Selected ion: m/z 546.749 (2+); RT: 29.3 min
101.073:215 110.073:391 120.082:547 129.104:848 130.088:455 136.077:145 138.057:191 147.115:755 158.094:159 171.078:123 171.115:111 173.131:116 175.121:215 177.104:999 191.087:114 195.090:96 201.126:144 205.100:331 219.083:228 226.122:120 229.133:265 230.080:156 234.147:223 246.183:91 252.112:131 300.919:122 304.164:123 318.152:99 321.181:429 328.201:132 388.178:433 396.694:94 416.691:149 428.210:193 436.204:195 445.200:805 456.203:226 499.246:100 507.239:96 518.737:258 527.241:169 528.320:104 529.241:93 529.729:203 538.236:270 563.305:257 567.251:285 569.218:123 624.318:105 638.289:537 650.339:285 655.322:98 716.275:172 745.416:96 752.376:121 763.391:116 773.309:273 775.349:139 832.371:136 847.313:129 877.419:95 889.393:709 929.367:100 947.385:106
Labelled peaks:
- y1, 147.115
- y2, 246.183
- y5, 655.322
- y6++, 396.694
- b2, 230.080
- b6, 716.275
- b7, 847.313
- y1-H2O, 129.104
- y1-NH3, 130.088
- y5-NH3, 638.289
- y6-NH3, 775.349
- y6-NH3++, 388.178
- prec-NH3++, 538.236
- immonium H, 110.073
- immonium Y, 136.077
Possible identities: {"DNAHYDMVK": 0.99}
Chemical formula: C46H69N13O16S
Matched intensity: 31%
Bonds covered: 6 of 8
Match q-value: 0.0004
Observed mass: 1091.483 Da
Specificity: one end was not made by the enzyme
Residues the ladder does not order: D1-N2, Y5-D6

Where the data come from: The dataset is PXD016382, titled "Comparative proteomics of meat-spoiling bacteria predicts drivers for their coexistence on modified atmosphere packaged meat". Experimental condition: material: bacterial cells; medium: meat simulation medium; time: exponential growth phase. Proteolytic enzyme: trypsin. Which instrument and fragmentation? Q Exactive HF-X and HCD.